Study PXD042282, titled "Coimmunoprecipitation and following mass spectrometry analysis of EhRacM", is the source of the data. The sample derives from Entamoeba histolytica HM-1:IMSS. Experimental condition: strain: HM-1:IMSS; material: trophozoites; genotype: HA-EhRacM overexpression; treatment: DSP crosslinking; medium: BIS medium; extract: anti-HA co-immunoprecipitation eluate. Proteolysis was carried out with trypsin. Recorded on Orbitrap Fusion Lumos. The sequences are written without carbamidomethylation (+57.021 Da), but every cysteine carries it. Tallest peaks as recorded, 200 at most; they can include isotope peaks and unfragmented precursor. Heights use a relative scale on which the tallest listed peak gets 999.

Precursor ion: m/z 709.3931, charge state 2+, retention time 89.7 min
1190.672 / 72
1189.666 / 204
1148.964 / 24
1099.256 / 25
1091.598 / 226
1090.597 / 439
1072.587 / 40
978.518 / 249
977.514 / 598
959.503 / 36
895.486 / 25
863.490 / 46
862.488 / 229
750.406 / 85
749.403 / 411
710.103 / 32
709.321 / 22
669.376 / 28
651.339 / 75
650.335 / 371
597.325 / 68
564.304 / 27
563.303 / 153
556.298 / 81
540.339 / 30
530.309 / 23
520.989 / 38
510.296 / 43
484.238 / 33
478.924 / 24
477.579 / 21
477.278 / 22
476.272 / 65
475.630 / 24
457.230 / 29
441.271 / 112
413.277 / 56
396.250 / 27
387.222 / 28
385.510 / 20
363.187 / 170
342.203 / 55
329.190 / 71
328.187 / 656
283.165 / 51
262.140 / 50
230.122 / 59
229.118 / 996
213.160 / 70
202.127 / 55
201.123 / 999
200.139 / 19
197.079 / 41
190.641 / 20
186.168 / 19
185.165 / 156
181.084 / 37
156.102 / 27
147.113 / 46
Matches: {"DIVLDIVSSITDK": "very high, 99%"}
Elemental formula: C62H108N14O23 | Calculated monoisotopic mass: 1416.7712 Da | Explained intensity: 91% | Protein match: Uncharacterized protein (EHI_151680, C4LSK9) | Organism: Entamoeba histolytica | Observed mass: 1416.772 Da | Stretches of unproven order: D1-I2
Peak assignments: 147.113 y1 | 185.165 internal IV-CO | 186.168 internal IV-CO 13C | 201.123 a2 | 202.127 a2 13C | 213.160 internal IV | 229.118 b2 | 230.122 b2 13C | 262.140 y2 | 328.187 b3 | 329.190 b3 13C | 342.203 internal LDI | 363.187 y3 | 387.222 internal IVSS | 413.277 a4 | 441.271 b4 | 476.272 y4 | 477.278 y4 13C | 556.298 b5 | 563.303 y5 | 564.304 y5 13C | 650.335 y6 | 651.339 y6 13C | 669.376 b6 | 749.403 y7 | 750.406 y7 13C | 862.488 y8 | 863.490 y8 13C | 959.503 y9-H2O | 977.514 y9 | 978.518 y9 13C | 1072.587 y10-H2O | 1090.597 y10 | 1091.598 y10 13C | 1189.666 y11 | 1190.672 y11 13C